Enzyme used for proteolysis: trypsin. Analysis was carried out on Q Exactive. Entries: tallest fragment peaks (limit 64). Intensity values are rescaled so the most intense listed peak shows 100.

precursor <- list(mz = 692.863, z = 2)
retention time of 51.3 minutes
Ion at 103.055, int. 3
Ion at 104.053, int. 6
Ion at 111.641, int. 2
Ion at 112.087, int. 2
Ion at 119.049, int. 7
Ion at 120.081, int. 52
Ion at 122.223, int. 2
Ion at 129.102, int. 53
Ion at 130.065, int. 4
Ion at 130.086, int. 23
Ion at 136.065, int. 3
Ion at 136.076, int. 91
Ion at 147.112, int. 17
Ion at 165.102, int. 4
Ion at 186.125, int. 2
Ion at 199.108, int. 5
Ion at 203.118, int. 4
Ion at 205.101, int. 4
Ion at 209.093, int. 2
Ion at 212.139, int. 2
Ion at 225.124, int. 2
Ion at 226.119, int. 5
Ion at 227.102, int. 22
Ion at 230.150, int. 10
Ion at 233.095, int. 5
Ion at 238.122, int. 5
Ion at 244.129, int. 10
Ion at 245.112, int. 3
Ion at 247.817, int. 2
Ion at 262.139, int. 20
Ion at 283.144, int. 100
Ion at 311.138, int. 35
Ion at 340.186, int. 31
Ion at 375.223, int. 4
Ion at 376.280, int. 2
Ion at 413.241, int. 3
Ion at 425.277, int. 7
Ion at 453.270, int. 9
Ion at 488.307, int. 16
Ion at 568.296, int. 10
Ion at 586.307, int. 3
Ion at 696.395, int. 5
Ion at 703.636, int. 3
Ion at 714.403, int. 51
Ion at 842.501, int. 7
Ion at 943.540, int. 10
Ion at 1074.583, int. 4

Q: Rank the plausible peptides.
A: YFMTKPELLDK
Conf.: 0.99

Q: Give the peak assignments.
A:
mz,ion
104.053,imm(M)
120.081,imm(F)
129.102,y1-H2O
130.086,y1-NH3
136.076,imm(Y)
147.112,y1
199.108,internal PE-CO
205.101,internal MT-CO
209.093,internal PE-H2O
212.139,internal TK-H2O
227.102,internal PE
230.150,internal TK
233.095,internal MT
244.129,y2-H2O
245.112,y2-NH3
262.139,y2
283.144,a2
311.138,b2
340.186,internal PEL
375.223,y3
413.241,y7-NH3++
453.270,internal PELL
488.307,y4
568.296,internal PELLD
696.395,y6-H2O
714.403,y6
842.501,y7
943.540,y8
1074.583,y9

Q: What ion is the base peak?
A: m/z 283.144 = a2; the first 2 residues (YF), charge 1+, minus CO.

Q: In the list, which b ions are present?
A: b2.

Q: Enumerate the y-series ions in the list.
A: y1, y2, y3, y4, y6, y7, y8 and y9.